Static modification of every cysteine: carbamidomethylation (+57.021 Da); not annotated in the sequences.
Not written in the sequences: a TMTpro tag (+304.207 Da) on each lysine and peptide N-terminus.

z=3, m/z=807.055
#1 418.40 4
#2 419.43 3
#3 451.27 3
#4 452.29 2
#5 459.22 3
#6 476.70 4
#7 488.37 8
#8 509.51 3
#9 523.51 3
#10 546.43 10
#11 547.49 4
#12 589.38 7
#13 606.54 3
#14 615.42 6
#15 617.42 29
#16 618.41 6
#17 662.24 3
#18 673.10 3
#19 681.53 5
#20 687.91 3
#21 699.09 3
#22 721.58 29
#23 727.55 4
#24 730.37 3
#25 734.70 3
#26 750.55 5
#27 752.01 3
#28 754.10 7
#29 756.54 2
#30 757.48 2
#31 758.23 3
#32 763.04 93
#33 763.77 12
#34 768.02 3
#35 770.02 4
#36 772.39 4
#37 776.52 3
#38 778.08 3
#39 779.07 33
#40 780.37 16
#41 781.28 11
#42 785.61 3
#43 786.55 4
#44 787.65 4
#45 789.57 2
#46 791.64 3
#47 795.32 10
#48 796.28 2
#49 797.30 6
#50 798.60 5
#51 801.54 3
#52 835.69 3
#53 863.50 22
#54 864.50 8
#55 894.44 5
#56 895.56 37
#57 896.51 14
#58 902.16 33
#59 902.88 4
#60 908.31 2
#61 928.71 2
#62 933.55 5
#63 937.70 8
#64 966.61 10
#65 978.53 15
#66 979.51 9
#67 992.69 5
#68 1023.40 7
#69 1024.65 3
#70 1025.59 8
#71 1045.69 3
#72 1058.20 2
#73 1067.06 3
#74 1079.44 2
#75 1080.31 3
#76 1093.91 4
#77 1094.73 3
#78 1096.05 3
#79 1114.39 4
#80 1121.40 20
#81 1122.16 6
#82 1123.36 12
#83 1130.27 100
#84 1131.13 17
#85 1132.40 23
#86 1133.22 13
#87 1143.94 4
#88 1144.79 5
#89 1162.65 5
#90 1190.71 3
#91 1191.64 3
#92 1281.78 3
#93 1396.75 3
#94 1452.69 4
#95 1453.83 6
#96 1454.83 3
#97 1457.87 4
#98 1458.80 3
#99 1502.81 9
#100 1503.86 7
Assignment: LQPHDGAPSPDDMDELLSR plus a sodium ion in place of a proton (+21.982 Da), site not determined 90%
Protein: Crp/Fnr family transcriptional regulator (DEJ46_12835, A0A5P2ASQ0); Residues: 319-337; Species: Streptomyces venezuelae
Fragment annotation: 418.40 is b_1, 488.37 is y_4, 546.43 is b_2, 617.42 is y_5, 618.41 is y_5 13C, 687.91 is y_12(2+), 721.58 is b_11(2+), 752.01 is y_14(2+), 779.07 is b_12(2+), 863.50 is y_7, 864.50 is y_7 13C, 902.16 is b_14(2+), 966.61 is b_15(2+), 978.53 is y_8, 979.51 is y_8 13C, 1045.69 is b_7, 1123.36 is b_18(2+), 1502.81 is y_14, 1503.86 is y_14 13C

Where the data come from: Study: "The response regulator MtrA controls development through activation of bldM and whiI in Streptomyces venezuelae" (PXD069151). Organism of origin: Streptomyces venezuelae. The study asks how the response regulator MtrA controls development in Streptomyces venezuelae, whose deletion mutant is bald on R2YE but sporulates on MYM agar. Wild-type and mtrA deletion strains were grown on MYM or R2YE (without glucose) agar and compared by TMT-multiplexed proteomics. Recorded for this sample: strain: NRRL B-65442; material: mycelium from agar colonies; time: 5 days; mixed channels: wild type and mtrA deletion, each on MYM agar and R2YE agar; genome: NZ_CP018074.1. For digestion, trypsin was used. How were the spectra acquired? On Orbitrap Eclipse, using CID. Fragment tolerance: 0.5 m/z.